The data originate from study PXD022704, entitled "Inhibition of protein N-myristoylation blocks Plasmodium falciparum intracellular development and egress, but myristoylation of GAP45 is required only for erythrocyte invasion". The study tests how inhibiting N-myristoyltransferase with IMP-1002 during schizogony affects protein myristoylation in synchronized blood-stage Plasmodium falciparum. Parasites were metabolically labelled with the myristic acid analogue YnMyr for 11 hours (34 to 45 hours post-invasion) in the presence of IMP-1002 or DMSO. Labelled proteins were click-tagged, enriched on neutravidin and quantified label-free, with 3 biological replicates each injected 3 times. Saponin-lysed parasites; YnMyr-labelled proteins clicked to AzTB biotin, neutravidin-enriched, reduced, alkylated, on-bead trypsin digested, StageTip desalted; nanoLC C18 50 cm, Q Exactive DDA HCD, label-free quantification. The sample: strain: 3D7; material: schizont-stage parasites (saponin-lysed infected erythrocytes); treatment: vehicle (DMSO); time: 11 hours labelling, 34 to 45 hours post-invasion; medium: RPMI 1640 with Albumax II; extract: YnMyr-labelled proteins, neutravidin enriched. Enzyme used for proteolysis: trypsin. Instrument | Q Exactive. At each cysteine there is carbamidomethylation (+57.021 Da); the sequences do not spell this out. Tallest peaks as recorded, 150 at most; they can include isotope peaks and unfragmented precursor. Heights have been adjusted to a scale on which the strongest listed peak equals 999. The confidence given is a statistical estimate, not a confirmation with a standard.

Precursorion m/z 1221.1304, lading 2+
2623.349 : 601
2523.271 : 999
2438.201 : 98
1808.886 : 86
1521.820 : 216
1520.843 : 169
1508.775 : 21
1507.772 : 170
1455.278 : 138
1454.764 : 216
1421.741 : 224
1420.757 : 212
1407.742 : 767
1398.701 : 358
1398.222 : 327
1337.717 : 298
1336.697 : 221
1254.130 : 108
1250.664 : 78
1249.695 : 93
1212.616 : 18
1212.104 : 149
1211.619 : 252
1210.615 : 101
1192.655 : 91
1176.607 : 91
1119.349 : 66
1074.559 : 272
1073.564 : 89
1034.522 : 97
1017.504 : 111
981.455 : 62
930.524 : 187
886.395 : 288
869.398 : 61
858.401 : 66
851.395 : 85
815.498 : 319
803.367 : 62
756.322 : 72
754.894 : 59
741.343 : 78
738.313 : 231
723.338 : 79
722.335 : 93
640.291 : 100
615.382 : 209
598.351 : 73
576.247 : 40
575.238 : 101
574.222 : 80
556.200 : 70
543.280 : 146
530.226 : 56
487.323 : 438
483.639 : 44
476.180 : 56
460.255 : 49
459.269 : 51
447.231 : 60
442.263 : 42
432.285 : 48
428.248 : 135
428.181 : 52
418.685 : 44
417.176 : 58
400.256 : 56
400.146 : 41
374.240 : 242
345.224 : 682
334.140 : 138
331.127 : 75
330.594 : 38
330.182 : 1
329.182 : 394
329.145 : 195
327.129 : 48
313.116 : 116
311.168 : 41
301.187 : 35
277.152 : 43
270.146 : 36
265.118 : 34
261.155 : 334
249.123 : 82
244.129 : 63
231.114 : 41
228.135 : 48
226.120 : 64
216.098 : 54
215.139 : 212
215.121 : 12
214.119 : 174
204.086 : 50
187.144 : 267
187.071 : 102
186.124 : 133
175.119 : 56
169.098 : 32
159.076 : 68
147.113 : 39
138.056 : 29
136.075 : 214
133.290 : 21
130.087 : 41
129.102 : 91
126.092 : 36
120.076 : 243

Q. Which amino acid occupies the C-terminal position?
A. Lysine [K].

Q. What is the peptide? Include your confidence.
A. TLNVDNTYIASGYVDSLQLLNK
Match confidence: 99%
Not ruled out: none close

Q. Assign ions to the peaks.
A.
129.10  y1-H2O
130.09  y1-NH3
136.08  imm(Y)
147.11  y1
187.14  a2
215.14  b2
216.10  internal-ASG
244.13  y2-NH3
261.16  y2
301.19  a3
311.17  b3-H2O
313.12  internal-DNT-H2O
329.15  internal-NVD
329.18  b3
330.18  b3 13C
331.13  internal-DNT
374.24  y3
400.26  a4
428.25  b4
442.26  internal-SLQL
487.32  y4
543.28  b5
598.35  y5-NH3
615.38  y5
640.29  b6-NH3
741.34  b7-NH3
815.50  y7
930.52  y8
1034.52  b9
1192.66  y10
1336.70  y12
1407.74  y13
1520.84  y14
1808.89  b17-H2O

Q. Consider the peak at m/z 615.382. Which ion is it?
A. The signal at m/z 615.382 is annotated y5: the last 5 residues (QLLNK), charge 1+.

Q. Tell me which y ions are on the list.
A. y1, y2, y3, y4, y5, y7, y8, y10, y12, y13 and y14.

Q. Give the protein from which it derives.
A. Uncharacterized protein (PF3D7_1136200, Q8II02), residues 402 to 423.